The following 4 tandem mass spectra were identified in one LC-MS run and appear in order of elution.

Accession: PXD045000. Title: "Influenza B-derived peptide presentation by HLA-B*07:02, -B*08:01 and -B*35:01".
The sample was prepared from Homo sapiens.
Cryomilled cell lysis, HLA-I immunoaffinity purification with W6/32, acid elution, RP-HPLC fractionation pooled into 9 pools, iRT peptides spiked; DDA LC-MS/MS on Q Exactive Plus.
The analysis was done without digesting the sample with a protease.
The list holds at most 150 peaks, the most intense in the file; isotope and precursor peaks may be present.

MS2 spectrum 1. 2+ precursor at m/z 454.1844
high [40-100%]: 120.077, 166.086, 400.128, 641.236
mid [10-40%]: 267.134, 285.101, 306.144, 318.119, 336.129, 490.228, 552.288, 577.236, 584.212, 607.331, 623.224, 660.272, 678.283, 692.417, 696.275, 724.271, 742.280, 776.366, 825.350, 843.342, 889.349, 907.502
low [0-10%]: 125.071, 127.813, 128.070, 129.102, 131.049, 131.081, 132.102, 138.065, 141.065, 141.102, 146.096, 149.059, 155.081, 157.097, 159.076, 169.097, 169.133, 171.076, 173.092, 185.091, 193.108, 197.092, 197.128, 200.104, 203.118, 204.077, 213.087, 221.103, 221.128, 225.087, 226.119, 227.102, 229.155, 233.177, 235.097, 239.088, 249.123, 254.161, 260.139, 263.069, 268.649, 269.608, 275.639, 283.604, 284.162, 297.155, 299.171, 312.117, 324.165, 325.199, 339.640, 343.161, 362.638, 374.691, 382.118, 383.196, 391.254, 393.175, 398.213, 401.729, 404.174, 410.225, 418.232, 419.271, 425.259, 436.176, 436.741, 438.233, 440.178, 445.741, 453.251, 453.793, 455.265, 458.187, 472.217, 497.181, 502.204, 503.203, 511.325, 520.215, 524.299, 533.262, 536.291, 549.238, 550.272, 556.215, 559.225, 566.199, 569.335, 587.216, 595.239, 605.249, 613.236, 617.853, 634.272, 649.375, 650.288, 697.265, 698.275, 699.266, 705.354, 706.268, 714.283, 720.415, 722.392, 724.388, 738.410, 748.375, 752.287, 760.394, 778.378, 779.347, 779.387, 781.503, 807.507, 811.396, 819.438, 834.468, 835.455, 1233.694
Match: HM(ox)DPSGTF (99%)
Modified residues: oxidation on M2
Mass error: +0.1 ppm
Matched intensity: 48%
Bonds covered: 6 of 7
Protein: Proteasome subunit alpha type-5 (PSMA5, P28066)
Species: Homo sapiens
Neutral mass: 906.354 Da
Fragment annotation: int GT-CO at 131.081; int GT-H2O at 141.065; int PS-CO at 157.097; int GT at 159.076; y1 at 166.086; int PS at 185.091; int DP at 213.087; b2-CH4SO at 221.103; y2-H2O at 249.123; int M(ox)D at 263.069; y2 at 267.134; b5-H2O²⁺ at 283.604; b2 at 285.101; y3-H2O at 306.144; b6-H2O²⁺ at 312.117; b3-CH4SO at 336.129; int PSGT at 343.161; b7-H2O²⁺ at 362.638; b3-H2O at 382.118; y4-H2O at 393.175; b3 at 400.128; y5-H2O at 490.228; b4 at 497.181; b5-CH4SO at 520.215; a5 at 556.215; b5-H2O at 566.199; b6-CH4SO at 577.236; b5 at 584.212; a6 at 613.236; b6-H2O at 623.224; b6 at 641.236; b7-CH4SO at 678.283; a7 at 714.283; b7-H2O at 724.271; b7 at 742.280; y7-H2O at 752.287

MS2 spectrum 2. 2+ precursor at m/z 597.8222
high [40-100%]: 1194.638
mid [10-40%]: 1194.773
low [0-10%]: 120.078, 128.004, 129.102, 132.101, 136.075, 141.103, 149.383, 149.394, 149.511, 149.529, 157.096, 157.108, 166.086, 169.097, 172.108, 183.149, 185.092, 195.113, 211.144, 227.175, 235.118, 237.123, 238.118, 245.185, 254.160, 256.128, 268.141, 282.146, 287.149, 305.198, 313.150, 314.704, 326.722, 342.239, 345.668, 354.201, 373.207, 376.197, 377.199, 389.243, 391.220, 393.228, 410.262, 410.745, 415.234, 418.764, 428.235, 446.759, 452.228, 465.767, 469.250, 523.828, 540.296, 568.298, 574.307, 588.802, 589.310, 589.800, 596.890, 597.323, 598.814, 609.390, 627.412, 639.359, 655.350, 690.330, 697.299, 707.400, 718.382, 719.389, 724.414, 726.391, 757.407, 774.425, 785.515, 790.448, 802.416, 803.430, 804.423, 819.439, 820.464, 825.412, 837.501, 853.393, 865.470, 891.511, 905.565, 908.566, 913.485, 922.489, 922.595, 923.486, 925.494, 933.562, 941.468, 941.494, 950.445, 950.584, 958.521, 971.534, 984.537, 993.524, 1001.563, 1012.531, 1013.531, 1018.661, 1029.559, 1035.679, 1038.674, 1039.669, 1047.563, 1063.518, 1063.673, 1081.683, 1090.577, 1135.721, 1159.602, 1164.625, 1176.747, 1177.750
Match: SPAGRSVFRAF (90%)
Modified residues: none
Mass error: -0.6 ppm
Matched intensity: 53%
Bonds covered: 9 of 10
Protein: Regulator of G-protein signaling 19 (RGS19, P49795)
Species: Homo sapiens
Neutral mass: 1193.630 Da
Fragment annotation: a2 at 157.096; y1 at 166.086; b2 at 185.092; y2 at 237.123; b3-H2O at 238.118; b3 at 256.128; b4 at 313.150; y3-NH3 at 376.197; y3-NH3 isotope at 377.199; y3 at 393.228; b5-NH3 at 452.228; b5 at 469.250; y4 at 540.296; prec-NH3²⁺ at 589.310; y5 at 639.359; b7 at 655.350; y6 at 726.391; a8 at 774.425; b8 at 802.416; y7-NH3 at 865.470; y8-NH3 at 922.489; y8-NH3 isotope at 923.486; b9-NH3 at 941.494; b9 at 958.521; y9-NH3 at 993.524; a10 at 1001.563; b10-NH3 at 1012.531; b10-NH3 isotope at 1013.531; b10 at 1029.559; y10-NH3 at 1090.577; prec at 1194.638

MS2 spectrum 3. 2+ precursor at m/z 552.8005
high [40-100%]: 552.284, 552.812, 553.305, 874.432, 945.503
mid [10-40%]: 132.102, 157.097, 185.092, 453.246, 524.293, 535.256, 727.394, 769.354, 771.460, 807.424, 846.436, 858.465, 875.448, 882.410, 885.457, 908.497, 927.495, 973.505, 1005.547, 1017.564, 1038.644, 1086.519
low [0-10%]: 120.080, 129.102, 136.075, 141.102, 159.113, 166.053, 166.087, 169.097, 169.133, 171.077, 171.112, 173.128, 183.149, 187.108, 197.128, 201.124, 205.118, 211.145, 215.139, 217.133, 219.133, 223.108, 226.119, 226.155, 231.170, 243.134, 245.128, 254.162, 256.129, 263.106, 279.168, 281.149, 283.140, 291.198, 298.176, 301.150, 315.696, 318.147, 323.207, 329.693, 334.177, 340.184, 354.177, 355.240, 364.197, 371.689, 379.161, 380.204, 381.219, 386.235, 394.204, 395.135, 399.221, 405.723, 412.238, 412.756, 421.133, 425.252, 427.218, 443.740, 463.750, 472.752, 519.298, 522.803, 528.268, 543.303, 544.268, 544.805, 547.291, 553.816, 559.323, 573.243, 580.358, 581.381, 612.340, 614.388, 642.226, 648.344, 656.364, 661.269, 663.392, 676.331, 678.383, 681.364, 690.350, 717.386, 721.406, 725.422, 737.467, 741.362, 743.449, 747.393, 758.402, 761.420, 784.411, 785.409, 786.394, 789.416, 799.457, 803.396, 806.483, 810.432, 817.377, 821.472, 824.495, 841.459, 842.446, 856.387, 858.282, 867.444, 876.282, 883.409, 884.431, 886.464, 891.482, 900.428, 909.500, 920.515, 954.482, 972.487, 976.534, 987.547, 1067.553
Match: SPLETKM(ox)AVL (99%)
Modified residues: oxidation on M7
Mass error: -2.9 ppm
Matched intensity: 26%
Bonds covered: 9 of 9
Protein: DNA-dependent protein kinase catalytic subunit (PRKDC, P78527)
Species: Homo sapiens
Neutral mass: 1103.586 Da
Fragment annotation: y1 at 132.102; a2 at 157.097; b2 at 185.092; y2 at 231.170; b3 at 298.176; int M(ox)AV at 318.147; int PLE at 340.184; a4 at 399.221; b4 at 427.218; b5 at 528.268; y6-CH4SO at 614.388; b6 at 656.364; y6 at 678.383; y7-H2O at 789.416; b7 at 803.396; y7 at 807.424; b8-CH4SO at 810.432; a8 at 846.436; b8 at 874.432; b9-CH4SO at 909.500; y8 at 920.515; a9 at 945.503; b9 at 973.505; y9 at 1017.564

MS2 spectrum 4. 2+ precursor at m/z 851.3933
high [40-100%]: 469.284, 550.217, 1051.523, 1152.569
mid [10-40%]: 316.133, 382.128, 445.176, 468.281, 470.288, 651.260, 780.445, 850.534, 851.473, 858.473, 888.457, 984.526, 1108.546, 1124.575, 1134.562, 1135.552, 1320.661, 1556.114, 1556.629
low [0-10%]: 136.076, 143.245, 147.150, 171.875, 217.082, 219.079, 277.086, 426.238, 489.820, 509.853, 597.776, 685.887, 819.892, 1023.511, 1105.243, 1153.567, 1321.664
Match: DAADIRFVYTPAM(ox)ES (90%)
Modified residues: oxidation on M13
Mass error: +0.3 ppm
Matched intensity: 52%
Bonds covered: 4 of 14
Protein: Metalloproteinase inhibitor 1 (TIMP1, P01033)
Species: Homo sapiens
Neutral mass: 1700.772 Da
Fragment annotation: imm Y at 136.076; y2-H2O at 217.082; int AM(ox) at 219.079; int M(ox)E at 277.086; int PAM(ox) at 316.133; y3 at 382.128; int PAM(ox)E at 445.176; y5 at 550.217; y6 at 651.260; b8 at 888.457; b9 at 1051.523; a10 at 1124.575; b10-H2O at 1134.562; b10 at 1152.569; b10 isotope at 1153.567; b12 at 1320.661; b12 isotope at 1321.664